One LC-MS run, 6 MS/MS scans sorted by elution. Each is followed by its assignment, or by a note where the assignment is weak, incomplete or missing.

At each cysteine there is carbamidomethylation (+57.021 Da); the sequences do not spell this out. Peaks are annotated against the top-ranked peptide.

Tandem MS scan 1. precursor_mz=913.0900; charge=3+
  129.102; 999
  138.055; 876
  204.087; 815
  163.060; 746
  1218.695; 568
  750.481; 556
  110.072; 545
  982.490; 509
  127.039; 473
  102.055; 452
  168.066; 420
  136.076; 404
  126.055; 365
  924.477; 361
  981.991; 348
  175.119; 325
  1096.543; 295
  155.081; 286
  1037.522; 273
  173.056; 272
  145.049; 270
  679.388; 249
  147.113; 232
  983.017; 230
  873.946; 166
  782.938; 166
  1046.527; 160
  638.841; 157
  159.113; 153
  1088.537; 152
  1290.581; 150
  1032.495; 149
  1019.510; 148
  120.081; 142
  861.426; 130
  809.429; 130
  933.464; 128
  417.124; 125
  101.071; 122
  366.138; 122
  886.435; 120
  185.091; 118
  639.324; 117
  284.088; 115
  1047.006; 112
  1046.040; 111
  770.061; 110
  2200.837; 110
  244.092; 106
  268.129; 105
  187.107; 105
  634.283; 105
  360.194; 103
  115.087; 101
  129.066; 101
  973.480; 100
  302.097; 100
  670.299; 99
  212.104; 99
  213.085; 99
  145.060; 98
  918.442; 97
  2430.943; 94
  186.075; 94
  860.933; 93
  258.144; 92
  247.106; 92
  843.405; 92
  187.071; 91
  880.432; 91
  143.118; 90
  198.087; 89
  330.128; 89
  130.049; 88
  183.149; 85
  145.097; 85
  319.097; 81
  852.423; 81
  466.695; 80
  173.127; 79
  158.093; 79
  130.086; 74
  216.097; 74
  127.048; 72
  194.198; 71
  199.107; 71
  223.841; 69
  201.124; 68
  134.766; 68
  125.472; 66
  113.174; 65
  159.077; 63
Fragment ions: 147.113 [y1+ +K] | 679.388 [y5+] | 1019.510 [y9+] | 638.841 [y11++ +TR] | 809.429 [y14++ +LVE] | 873.946 [y15++ +E] | 924.477 [y16++ +T] | 981.991 [y17++ +D] | 1046.040 [y18++ +Q] | 1096.543 [y19++ +T] | 173.056 [b2+ +DG] | 302.097 [b3+ +E] | 417.124 [b4+ +D] | 129.102 [y1-H2O+] | 130.086 [y1-NH3+] | 258.144 [y2-NH3+] | 973.480 [y17-NH3++] | 1037.522 [y18-NH3++] | 284.088 [b3-H2O+] | 145.060 [a2+] | 244.092 [int. AGD] | 101.071 [imm(Q)] | 102.055 [imm(E)] | 120.081 [imm(F)] | 982.490 [y17++ 13C]
Proposed peptides: {"DGEDQ(deam)TQDTELVETRPAGDRTFQK": "75%", "DGEDQTQDTELVETRPAGDRTFQK at M+1": "15%", "DGEDQTQ(deam)DTELVETRPAGDRTFQK": "10%"}
Observed mass: 2736.248 Da

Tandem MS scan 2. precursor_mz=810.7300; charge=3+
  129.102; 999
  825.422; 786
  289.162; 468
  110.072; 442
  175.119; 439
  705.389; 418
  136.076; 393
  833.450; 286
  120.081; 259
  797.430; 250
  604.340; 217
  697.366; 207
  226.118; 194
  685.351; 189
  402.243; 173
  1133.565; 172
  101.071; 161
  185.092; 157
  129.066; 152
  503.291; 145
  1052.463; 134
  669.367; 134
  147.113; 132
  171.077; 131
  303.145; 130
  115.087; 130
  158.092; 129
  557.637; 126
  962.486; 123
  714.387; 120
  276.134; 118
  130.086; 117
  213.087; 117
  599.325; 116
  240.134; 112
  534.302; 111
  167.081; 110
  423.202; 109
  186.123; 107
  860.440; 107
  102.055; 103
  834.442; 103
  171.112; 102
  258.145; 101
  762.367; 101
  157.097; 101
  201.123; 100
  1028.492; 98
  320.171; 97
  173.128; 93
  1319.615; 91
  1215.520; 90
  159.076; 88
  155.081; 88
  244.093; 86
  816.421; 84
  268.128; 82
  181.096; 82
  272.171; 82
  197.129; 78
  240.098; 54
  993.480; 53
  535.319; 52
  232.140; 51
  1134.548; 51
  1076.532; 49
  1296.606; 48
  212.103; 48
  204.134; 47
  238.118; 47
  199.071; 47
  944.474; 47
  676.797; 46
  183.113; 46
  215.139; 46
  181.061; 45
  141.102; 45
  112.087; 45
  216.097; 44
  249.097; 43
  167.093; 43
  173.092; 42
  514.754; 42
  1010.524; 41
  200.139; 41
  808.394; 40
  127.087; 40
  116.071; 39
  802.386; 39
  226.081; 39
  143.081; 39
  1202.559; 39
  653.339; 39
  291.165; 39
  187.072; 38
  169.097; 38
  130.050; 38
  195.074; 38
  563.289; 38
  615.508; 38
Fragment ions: 175.119 [y1+ +R] | 232.140 [y2+ +G] | 289.162 [y3+ +G] | 402.243 [y4+ +I] | 503.291 [y5+ +T] | 604.340 [y6+ +T] | 705.389 [y7+ +T] | 833.450 [y8+ +Q] | 962.486 [y9+ +E] | 1076.532 [y10+ +N] | 1319.615 [y13+ +GEG] | 320.171 [b2+ +YR] | 534.302 [b4+ +IT] | 697.366 [b5+ +Y] | 825.422 [b6+ +Q] | 1296.606 [b11+] | 158.092 [y1-NH3+] | 816.421 [y8-NH3+] | 944.474 [y9-H2O+] | 303.145 [b2-NH3+] | 808.394 [b6-NH3+] | 669.367 [a5+] | 797.430 [a6+] | 226.081 [int. GEG-H2O] | 244.093 [int. GEG] | 101.071 [imm(Q)] | 102.055 [imm(E)] | 112.087 [imm(R-NH3)] | 136.076 [imm(Y)]
Proposed peptides: {"YRITYQPSTGEGNEQTTTIGGR at M+1": "90%"}
PTMs: none | Theoretical neutral mass: 2428.1619 Da | Observed mass: 2429.168 Da (M+1 peak)

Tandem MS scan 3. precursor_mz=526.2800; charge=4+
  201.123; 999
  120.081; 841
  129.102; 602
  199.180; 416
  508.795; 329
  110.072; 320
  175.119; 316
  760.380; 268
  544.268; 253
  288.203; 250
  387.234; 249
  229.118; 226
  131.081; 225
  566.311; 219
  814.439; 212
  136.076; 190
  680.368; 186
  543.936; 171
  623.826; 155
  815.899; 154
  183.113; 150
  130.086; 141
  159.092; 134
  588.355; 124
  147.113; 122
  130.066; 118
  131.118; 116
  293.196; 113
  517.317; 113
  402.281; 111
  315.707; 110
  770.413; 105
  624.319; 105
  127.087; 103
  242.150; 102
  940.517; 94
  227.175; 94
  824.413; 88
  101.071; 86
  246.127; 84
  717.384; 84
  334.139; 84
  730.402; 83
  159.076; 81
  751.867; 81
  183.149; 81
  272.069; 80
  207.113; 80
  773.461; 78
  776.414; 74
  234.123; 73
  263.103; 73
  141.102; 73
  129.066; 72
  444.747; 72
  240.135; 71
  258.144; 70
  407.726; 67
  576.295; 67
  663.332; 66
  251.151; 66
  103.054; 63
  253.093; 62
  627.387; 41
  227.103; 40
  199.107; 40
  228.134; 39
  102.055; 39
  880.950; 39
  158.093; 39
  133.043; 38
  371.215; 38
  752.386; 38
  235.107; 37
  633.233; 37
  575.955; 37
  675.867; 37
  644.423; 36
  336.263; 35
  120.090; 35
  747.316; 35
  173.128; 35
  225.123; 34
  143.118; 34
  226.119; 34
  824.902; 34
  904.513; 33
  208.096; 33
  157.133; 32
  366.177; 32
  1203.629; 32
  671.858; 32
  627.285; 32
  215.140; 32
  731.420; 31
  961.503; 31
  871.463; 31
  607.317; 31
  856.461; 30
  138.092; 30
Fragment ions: 175.119 [y1+ +R] | 288.203 [y2+ +L] | 644.423 [y5+ +SIR] | 773.461 [y6+ +E] | 387.234 [y6++] | 444.747 [y7++ +D] | 508.795 [y8++ +K] | 566.311 [y9++ +D] | 623.826 [y10++ +D] | 680.368 [y11++ +L] | 760.380 [y12++ +C] | 824.413 [y13++ +Q] | 880.950 [y14++ +L] | 229.118 [b2+ +DL] | 856.461 [b7+] | 158.093 [y1-NH3+] | 627.387 [y5-NH3+] | 871.463 [y7-NH3+] | 671.858 [y11-NH3++] | 751.867 [y12-NH3++] | 815.899 [y13-NH3++] | 201.123 [a2+] | 101.071 [imm(Q)] | 102.055 [imm(E)] | 133.043 [imm(C(cam))]
Proposed peptides: {"DLILQCLDDKDESIRLR": "99%"}
PTMs: only the fixed ones | Theoretical neutral mass: 2101.0838 Da | Observed mass: 2101.091 Da

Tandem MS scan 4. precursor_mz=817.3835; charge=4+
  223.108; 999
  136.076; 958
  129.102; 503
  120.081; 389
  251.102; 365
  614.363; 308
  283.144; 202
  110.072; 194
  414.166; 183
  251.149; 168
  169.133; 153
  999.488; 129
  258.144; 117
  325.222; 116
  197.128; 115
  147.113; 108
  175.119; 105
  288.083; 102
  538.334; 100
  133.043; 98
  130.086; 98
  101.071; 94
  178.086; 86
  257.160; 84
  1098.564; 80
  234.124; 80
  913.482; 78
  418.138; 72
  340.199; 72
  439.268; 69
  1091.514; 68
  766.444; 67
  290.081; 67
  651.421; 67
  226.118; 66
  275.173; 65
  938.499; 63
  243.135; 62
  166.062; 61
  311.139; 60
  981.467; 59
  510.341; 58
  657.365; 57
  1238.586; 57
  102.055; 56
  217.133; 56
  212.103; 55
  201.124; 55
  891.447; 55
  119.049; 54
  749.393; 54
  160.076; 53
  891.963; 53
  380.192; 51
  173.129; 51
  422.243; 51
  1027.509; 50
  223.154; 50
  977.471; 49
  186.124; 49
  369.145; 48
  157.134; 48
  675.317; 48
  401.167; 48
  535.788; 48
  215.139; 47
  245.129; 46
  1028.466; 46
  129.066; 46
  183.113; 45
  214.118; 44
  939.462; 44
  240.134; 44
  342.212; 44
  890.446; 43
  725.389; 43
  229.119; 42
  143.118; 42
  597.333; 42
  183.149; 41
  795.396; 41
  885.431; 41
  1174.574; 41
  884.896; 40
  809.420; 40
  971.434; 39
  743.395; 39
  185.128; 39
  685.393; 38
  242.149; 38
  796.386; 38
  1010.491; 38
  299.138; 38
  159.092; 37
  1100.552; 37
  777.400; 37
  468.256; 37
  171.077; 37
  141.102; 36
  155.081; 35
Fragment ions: 147.113 [y1+ +K] | 275.173 [y2+ +Q] | 614.363 [y5+ +PNK] | 890.446 [y7+ +M(ox)E] | 977.471 [y8+ +S] | 1091.514 [y9+ +N] | 1238.586 [y10+ +F] | 884.896 [y14++] | 251.102 [b2+ +SY] | 414.166 [b3+ +Y] | 999.488 [b8+] | 1098.564 [b9+ +V] | 129.102 [y1-H2O+] | 130.086 [y1-NH3+] | 257.160 [y2-H2O+] | 258.144 [y2-NH3+] | 597.333 [y5-NH3+] | 725.389 [y6-H2O+] | 675.317 [y11-NH3++] | 223.108 [a2+] | 169.133 [int. PV-CO] | 186.124 [int. NV-CO] | 197.128 [int. PV] | 201.124 [int. ID-CO] | 212.103 [int. PN] | 214.118 [int. NV] | 217.133 [int. FP-CO] | 229.119 [int. ID] | 245.129 [int. FP] | 283.144 [int. YF-CO] | 288.083 [int. DGD] | 290.081 [int. CE] | 311.139 [int. YF] | 325.222 [int. PVK] | 340.199 [int. PNK] | 342.212 [int. VKN] | 401.167 [int. IDGD] | 418.138 [int. CEQ] | 439.268 [int. PVKN] | 468.256 [int. PNKQ] | 538.334 [int. PVKNV] | 651.421 [int. PVKNVI] | 101.071 [imm(Q)] | 102.055 [imm(E)] | 120.081 [imm(F)] | 133.043 [imm(C(cam))] | 136.076 [imm(Y)]
Proposed peptides: {"SYYFPVKNVIDGDLCEQFNSM(ox)EPNKQK": "99%"}
PTMs: oxidation on M21 | Theoretical neutral mass: 3265.5060 Da | Observed mass: 3265.505 Da

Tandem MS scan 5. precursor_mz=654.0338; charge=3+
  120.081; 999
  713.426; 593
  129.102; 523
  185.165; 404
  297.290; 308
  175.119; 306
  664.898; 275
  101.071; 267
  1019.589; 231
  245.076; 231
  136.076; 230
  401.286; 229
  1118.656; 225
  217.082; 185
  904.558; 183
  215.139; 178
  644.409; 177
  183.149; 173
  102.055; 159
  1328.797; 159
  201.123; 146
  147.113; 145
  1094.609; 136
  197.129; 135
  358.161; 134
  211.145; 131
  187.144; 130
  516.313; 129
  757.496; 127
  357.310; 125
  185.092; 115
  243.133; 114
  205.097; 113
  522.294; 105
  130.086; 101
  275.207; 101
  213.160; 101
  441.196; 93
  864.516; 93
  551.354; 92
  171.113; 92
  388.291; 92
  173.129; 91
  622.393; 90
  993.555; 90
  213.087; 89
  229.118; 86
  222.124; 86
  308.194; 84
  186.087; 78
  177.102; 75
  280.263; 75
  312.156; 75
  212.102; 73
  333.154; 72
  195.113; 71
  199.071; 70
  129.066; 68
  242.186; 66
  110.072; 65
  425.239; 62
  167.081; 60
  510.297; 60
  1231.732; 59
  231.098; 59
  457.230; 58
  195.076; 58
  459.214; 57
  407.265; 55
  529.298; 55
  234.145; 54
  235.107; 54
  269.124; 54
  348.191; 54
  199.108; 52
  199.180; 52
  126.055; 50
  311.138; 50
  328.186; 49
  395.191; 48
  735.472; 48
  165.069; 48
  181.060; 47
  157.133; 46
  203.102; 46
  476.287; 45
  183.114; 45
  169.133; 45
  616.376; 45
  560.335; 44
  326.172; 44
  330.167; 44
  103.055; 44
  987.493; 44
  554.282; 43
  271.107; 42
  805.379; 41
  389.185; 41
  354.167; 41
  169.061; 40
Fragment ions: 175.119 [y1+ +R] | 401.286 [y3+ +IL] | 516.313 [y4+ +D] | 644.409 [y5+ +K] | 757.496 [y6+ +L] | 904.558 [y7+ +F] | 1019.589 [y8+ +D] | 510.297 [y8++] | 1118.656 [y9+ +V] | 1231.732 [y10+ +L] | 616.376 [y10++] | 1328.797 [y11+ +P] | 664.898 [y11++] | 713.426 [y12++ +P] | 205.097 [b2+ +FG] | 333.154 [b3+ +Q] | 177.102 [a2+] | 308.194 [int. PPL] | 328.186 [int. LVD] | 407.265 [int. PPLV] | 425.239 [int. PLVD] | 522.294 [int. PPLVD] | 101.071 [imm(Q)] | 120.081 [imm(F)]
Proposed peptides: {"FGQTTPPLVDFLKDILR": "99%"}
PTMs: none | Theoretical neutral mass: 1959.0829 Da | Observed mass: 1959.080 Da

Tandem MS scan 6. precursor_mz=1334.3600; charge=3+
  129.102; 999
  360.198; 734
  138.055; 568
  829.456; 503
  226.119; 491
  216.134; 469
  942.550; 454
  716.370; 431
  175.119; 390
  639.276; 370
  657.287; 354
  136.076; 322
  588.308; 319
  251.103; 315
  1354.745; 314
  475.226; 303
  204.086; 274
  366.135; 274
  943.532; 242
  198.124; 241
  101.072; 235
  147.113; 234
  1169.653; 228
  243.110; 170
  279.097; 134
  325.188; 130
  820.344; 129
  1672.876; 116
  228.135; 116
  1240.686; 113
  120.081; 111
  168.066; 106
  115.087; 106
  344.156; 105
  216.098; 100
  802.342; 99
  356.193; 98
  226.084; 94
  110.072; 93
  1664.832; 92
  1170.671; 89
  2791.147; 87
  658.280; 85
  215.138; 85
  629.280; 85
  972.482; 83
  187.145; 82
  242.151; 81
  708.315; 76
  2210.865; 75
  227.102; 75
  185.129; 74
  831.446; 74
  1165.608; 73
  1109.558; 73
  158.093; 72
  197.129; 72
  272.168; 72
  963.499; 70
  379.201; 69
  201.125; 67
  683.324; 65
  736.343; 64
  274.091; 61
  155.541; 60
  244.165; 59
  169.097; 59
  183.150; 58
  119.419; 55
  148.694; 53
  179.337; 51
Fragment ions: 175.119 [y1+ +R] | 360.198 [y3+ +NA] | 475.226 [y4+ +D] | 588.308 [y5+ +I] | 716.370 [y6+ +Q] | 829.456 [y7+ +L] | 942.550 [y8+ +L] | 1169.653 [y10+ +NI] | 1240.686 [y11+ +A] | 1354.745 [y12+ +N] | 1672.876 [y29++] | 279.097 [b2+ +DY] | 366.135 [b3+ +S] | 657.287 [b5+ +KY] | 820.344 [b6+ +Y] | 1165.608 [b19++] | 158.093 [y1-NH3+] | 639.276 [b5-H2O+] | 802.342 [b6-H2O+] | 251.103 [a2+] | 187.145 [int. TI-CO] | 197.129 [int. TI-H2O] | 198.124 [int. SK-H2O] | 215.138 [int. TI] | 216.134 [int. SK] | 228.135 [int. LN] | 242.151 [int. QI] | 101.072 [imm(Q)] | 136.076 [imm(Y)]
Proposed peptides: {"DYSKYYKTIDDLKN(deam)QILNLTTDNANILLQIDNAR": "30%", "DYSKYYKTIDDLKNQILN(deam)LTTDNANILLQIDNAR": "25%", "DYSKYYKTIDDLKNQILNLTTDNANILLQIDNAR at M+1": "20%", "DYSKYYKTIDDLKNQ(deam)ILNLTTDNANILLQIDNAR": "15%"}
Observed mass: 4000.058 Da

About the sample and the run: organism=Homo sapiens. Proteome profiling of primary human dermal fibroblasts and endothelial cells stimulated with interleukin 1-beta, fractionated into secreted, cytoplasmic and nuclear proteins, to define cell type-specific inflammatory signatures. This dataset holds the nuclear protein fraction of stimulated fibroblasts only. Conditions of this sample: material: fibroblast cells; treatment: interleukin 1-beta; extract: nuclear protein fraction; method: data-dependent LC-MS/MS, Q Exactive, label-free. Proteins were cut into peptides with trypsin. Fragmentation by HCD.